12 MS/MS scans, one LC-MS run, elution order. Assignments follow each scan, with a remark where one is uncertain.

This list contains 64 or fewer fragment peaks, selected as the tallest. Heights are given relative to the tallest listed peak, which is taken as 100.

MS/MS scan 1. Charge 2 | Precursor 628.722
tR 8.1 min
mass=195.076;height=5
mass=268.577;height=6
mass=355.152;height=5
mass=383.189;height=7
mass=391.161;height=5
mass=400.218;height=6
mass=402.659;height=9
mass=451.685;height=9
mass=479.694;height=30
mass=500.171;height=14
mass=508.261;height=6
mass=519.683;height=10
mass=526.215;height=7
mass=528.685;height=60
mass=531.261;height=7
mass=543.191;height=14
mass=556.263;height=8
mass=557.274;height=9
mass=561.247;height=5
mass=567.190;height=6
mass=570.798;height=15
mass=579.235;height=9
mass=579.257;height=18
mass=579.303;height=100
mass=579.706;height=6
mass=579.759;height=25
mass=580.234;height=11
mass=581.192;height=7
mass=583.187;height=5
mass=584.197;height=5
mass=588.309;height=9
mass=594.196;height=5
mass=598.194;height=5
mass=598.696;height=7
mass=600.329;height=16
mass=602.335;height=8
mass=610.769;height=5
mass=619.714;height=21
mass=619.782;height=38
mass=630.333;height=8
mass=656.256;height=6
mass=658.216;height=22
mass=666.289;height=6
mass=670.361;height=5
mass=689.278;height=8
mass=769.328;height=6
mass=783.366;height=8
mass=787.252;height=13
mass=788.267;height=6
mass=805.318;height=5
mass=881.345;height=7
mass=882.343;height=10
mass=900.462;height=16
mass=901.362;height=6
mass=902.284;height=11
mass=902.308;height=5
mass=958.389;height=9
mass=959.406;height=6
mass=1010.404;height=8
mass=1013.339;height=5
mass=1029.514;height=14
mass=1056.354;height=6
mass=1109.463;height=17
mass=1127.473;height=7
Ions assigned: none
Proposed peptide: none found

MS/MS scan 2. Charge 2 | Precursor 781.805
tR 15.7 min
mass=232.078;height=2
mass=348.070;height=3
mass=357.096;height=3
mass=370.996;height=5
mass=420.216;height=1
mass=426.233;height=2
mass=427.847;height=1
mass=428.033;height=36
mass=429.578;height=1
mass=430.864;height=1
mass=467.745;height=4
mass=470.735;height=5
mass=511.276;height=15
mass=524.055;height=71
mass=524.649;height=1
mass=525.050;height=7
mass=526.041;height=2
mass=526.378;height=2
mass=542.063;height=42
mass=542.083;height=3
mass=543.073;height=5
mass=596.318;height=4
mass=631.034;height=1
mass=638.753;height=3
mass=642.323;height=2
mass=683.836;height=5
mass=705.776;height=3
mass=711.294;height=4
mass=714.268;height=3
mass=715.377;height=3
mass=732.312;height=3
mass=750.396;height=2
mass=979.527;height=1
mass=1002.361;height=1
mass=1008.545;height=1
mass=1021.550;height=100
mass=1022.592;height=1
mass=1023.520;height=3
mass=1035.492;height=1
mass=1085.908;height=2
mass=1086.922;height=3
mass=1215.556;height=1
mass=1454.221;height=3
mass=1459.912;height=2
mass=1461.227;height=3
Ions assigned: none
Proposed peptide: no confident match

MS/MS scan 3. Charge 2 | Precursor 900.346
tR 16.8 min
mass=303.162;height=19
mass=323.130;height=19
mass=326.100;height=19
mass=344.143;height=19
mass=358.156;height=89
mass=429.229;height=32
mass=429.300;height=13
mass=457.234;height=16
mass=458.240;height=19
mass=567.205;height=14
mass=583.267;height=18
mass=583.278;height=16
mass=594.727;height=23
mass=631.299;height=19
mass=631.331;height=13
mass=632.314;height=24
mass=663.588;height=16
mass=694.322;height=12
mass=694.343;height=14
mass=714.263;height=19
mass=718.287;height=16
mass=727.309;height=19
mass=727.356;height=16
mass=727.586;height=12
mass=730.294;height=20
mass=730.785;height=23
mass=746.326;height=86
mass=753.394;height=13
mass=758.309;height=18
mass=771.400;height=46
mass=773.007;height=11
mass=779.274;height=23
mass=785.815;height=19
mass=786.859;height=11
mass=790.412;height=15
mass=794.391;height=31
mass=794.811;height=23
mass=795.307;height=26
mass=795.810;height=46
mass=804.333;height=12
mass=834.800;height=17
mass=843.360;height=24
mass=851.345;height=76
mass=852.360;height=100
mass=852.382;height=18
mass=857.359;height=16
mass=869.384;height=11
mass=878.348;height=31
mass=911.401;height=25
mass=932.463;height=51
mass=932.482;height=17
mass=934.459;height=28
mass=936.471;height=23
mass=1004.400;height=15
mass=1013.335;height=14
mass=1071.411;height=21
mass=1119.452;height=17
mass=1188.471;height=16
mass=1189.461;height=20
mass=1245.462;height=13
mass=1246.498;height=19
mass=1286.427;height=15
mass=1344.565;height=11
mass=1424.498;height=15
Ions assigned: none
Proposed peptide: no confident match

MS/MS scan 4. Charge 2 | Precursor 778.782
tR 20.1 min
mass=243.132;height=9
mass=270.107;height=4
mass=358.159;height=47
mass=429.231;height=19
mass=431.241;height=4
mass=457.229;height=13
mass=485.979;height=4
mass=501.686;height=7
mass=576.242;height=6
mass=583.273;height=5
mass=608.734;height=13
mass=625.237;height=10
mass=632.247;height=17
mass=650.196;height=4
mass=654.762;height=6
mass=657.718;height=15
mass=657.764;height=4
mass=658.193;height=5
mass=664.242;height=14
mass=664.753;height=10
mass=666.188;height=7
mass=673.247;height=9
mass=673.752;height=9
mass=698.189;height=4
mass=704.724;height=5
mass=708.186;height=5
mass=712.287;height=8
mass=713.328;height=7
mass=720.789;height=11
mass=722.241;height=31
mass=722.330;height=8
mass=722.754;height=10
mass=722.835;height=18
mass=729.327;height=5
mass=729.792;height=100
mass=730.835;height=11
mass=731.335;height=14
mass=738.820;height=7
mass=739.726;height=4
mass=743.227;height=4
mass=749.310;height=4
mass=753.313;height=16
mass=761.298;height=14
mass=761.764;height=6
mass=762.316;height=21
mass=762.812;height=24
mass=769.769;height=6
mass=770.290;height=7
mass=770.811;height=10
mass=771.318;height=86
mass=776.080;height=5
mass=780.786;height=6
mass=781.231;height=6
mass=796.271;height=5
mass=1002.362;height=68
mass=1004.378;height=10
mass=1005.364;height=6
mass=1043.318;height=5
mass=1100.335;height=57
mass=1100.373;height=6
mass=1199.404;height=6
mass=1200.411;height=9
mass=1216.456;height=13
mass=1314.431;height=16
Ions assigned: none
Proposed peptide: unassigned

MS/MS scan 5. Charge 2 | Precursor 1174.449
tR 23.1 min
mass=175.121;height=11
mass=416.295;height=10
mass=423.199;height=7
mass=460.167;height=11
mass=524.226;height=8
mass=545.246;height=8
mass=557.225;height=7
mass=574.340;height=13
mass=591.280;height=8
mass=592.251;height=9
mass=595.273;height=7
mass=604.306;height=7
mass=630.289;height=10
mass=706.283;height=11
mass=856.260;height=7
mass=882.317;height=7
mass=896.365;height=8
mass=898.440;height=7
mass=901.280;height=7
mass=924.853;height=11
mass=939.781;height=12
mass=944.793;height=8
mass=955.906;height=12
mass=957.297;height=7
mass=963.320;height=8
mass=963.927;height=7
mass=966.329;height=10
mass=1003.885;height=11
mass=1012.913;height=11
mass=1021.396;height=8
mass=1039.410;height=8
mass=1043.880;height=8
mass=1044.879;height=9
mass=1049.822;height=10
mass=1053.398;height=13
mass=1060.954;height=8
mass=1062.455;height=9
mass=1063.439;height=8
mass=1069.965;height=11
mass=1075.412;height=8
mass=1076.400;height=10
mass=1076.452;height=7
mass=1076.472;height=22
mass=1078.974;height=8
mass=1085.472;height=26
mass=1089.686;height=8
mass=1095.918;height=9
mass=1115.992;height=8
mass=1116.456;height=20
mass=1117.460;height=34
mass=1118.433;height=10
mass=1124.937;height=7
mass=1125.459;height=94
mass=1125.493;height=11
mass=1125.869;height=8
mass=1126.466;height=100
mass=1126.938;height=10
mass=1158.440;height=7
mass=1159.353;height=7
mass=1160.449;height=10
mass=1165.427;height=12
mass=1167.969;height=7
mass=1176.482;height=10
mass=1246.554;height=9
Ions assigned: none
Proposed peptide: none found

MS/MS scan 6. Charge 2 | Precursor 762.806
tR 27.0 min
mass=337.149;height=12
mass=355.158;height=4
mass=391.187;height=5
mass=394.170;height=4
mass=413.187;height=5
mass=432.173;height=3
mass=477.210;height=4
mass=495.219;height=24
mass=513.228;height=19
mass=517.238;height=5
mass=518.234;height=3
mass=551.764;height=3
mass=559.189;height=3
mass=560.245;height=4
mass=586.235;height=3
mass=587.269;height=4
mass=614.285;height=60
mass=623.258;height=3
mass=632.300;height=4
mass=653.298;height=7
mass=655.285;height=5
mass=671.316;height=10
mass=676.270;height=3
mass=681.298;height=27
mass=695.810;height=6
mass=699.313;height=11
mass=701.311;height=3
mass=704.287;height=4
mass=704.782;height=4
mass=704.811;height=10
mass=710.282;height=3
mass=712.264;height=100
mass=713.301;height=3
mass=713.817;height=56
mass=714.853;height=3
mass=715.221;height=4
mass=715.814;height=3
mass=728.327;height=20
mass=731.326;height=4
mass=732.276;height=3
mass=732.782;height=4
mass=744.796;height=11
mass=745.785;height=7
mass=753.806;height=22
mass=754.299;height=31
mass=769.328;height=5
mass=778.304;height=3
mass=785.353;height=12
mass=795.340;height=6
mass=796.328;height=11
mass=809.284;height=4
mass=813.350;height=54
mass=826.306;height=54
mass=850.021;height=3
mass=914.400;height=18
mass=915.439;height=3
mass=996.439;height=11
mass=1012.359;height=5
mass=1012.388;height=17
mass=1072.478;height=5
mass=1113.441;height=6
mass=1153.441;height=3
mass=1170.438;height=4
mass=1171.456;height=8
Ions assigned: none
Proposed peptide: unknown

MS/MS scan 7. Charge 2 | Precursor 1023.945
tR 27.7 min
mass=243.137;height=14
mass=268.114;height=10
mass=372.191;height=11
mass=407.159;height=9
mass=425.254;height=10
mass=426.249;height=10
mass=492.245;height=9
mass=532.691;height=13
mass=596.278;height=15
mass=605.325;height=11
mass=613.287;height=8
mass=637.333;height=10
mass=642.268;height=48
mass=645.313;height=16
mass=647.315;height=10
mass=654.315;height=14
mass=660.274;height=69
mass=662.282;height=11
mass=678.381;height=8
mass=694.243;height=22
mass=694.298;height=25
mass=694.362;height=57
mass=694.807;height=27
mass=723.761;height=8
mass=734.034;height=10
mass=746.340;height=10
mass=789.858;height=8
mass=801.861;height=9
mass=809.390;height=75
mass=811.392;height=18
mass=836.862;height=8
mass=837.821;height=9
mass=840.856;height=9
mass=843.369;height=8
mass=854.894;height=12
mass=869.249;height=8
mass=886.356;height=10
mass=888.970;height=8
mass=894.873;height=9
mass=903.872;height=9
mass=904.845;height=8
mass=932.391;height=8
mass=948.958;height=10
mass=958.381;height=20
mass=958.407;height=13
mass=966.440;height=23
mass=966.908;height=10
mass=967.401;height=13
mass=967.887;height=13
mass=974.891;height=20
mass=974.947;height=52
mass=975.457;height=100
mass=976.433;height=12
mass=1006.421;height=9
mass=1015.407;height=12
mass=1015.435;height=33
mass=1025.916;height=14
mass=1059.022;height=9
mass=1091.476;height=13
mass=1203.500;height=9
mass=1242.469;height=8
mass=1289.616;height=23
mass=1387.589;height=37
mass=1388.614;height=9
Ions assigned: none
Proposed peptide: no peptide assigned

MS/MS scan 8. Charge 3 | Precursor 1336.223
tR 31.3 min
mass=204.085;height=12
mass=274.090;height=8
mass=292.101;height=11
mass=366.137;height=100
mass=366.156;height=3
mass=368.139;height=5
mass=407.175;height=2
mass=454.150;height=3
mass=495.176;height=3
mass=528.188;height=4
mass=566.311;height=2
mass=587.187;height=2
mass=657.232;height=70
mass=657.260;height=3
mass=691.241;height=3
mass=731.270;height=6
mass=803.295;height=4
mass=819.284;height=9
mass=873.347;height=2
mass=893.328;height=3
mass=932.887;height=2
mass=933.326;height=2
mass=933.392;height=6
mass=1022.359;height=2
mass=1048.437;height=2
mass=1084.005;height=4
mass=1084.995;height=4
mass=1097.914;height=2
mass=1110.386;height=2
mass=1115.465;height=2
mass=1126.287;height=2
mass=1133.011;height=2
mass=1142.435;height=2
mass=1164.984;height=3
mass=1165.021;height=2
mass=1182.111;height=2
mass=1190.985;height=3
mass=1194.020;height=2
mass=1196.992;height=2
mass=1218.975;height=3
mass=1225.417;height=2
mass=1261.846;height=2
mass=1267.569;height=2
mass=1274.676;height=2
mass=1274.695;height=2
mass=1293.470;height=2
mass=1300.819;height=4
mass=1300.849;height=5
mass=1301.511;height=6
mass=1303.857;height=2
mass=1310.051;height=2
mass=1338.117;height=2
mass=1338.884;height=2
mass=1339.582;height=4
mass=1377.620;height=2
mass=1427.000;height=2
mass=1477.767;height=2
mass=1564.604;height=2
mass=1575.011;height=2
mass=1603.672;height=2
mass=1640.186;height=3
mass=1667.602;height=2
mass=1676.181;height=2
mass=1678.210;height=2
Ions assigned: none
Proposed peptide: none found

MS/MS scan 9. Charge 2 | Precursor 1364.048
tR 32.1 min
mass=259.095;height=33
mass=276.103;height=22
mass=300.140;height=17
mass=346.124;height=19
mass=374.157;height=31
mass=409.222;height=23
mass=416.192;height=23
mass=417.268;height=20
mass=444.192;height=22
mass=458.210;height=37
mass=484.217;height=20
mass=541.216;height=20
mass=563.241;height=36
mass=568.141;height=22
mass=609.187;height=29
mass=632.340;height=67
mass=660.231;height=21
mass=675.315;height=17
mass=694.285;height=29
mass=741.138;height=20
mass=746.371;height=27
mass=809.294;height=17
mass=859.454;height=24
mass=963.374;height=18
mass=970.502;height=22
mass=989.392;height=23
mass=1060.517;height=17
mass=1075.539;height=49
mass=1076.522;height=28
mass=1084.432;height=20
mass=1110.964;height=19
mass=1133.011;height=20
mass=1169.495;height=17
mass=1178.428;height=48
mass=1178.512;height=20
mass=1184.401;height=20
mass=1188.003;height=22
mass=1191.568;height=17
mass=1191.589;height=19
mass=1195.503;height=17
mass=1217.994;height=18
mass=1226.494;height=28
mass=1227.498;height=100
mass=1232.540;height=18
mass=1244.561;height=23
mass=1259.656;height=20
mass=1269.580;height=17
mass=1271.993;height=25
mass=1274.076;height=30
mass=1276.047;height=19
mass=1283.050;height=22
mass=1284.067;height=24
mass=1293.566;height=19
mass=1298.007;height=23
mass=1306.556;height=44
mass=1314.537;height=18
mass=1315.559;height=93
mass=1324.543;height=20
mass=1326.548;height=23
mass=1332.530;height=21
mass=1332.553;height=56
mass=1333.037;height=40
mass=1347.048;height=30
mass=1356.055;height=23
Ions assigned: none
Proposed peptide: none found

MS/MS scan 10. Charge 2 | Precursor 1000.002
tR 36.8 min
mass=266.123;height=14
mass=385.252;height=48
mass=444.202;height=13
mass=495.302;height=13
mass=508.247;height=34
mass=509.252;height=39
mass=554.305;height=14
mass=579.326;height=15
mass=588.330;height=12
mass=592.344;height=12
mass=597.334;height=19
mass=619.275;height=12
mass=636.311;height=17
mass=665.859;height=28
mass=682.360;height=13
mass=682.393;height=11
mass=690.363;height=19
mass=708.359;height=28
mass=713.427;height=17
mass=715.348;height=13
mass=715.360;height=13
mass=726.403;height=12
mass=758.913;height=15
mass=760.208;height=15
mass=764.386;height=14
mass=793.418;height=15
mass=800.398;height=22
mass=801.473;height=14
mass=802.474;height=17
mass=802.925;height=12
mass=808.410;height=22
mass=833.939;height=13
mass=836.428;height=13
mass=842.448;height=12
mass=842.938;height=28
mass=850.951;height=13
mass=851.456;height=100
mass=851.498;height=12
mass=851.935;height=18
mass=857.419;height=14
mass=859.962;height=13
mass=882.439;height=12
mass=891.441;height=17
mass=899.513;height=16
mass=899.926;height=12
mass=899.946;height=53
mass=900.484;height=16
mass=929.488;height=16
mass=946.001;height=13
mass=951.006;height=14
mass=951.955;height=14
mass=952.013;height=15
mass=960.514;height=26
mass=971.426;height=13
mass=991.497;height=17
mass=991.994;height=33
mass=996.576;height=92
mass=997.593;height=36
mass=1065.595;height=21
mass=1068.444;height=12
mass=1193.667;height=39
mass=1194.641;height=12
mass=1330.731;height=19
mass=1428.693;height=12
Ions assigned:
y4	508.247
y6-17	690.363
prec-98^2+	951.006
prec-17^2+	991.497
prec-17^2+ isotope	991.994
Proposed peptide: KS[+79.9663]RPLTGLMDLAKEMTK 30% or AEKLEMALNYLGIQPT[+79.9663]K 20% or something unlisted 50%

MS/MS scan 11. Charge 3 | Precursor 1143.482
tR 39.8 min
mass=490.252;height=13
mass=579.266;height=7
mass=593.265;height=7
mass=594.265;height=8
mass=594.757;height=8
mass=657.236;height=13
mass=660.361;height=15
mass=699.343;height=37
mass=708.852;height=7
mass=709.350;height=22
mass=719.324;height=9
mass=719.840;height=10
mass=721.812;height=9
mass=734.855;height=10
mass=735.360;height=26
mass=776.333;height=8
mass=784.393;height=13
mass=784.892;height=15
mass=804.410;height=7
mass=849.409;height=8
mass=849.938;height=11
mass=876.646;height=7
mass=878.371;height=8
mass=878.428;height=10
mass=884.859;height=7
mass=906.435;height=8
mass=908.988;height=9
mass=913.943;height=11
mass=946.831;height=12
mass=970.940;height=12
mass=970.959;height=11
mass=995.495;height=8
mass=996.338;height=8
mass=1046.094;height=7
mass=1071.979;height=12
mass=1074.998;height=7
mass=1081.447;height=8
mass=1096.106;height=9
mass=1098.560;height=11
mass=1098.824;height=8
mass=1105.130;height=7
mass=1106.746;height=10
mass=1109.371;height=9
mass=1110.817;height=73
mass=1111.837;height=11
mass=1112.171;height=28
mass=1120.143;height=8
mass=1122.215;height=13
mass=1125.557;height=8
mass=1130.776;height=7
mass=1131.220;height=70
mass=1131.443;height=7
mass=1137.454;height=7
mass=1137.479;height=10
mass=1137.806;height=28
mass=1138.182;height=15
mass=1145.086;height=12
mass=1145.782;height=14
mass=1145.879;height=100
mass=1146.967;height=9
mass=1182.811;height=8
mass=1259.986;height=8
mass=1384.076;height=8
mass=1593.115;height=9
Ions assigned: none
Proposed peptide: not identified

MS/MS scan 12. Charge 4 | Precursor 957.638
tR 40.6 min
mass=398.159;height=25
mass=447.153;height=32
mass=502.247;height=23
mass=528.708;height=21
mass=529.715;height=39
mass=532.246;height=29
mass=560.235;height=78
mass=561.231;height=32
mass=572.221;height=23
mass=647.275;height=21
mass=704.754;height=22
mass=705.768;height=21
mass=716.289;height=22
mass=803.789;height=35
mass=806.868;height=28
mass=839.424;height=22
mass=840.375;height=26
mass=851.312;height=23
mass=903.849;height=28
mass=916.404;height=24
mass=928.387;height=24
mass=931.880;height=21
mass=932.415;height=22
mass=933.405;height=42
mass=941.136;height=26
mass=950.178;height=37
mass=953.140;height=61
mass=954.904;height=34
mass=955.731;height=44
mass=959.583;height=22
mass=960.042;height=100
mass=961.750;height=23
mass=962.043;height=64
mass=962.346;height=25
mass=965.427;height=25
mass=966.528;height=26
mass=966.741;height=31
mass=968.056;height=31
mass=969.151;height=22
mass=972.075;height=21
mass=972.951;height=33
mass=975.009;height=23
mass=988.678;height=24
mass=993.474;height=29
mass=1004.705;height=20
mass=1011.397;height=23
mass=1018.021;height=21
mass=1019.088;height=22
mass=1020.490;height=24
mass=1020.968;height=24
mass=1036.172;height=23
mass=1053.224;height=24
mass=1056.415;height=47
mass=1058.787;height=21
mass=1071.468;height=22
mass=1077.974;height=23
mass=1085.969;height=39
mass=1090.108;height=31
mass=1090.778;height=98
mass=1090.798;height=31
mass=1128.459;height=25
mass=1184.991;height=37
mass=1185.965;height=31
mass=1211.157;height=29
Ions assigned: none
Proposed peptide: not identified

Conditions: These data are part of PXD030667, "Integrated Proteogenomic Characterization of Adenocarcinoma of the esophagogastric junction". Biological source: Homo sapiens. Proteins were proteolysed with trypsin. The spectra were recorded on autoflex.